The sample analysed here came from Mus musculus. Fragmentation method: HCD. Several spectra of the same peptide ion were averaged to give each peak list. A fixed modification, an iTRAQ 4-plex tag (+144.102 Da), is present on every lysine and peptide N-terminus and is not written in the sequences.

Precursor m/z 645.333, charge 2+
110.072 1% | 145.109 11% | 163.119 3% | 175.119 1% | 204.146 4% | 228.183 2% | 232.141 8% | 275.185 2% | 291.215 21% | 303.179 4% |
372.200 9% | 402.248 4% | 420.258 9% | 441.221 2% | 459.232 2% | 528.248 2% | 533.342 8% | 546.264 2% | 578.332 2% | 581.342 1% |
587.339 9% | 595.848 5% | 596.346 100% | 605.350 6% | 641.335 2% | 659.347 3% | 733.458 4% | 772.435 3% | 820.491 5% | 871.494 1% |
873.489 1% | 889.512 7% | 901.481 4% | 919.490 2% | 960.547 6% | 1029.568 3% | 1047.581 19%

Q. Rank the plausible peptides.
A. SAS(ph)SSLLEK (0.95)

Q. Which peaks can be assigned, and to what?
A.
- tag ion, 145.109
- a1, 204.146
- b1, 232.141
- a2, 275.185
- y1, 291.215
- b2, 303.179
- b3-H3PO4, 372.200
- y2-H2O, 402.248
- y2, 420.258
- b4-H3PO4, 459.232
- y3, 533.342
- b5-H3PO4, 546.264
- precursor-H3PO4++, 596.346
- b6-H3PO4, 659.347
- y5, 733.458
- b7-H3PO4, 772.435
- y6, 820.491
- y7-H3PO4, 889.512
- b8-H3PO4, 901.481
- y8-H3PO4, 960.547